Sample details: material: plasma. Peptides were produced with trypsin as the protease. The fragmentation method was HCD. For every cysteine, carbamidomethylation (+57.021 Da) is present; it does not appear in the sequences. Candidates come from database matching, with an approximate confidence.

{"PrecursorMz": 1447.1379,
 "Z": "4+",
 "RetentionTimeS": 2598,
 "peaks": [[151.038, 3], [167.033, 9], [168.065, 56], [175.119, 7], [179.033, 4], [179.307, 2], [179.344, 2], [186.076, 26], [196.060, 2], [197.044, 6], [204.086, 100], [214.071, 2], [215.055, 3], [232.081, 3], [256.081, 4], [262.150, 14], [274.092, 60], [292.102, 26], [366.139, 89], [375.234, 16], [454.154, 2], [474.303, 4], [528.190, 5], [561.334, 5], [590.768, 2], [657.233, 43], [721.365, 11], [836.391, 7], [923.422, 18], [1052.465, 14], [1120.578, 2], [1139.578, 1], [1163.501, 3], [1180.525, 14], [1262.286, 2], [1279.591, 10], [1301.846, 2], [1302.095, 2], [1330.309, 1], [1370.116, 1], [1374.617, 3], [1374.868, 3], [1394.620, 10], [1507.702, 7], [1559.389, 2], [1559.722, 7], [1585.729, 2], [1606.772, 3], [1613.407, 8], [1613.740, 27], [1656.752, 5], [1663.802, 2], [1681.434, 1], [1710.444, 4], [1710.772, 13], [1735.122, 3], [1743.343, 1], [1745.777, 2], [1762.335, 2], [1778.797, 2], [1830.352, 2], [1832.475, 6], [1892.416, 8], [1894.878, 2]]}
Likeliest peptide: not identified
Measured neutral mass: 5784.522 Da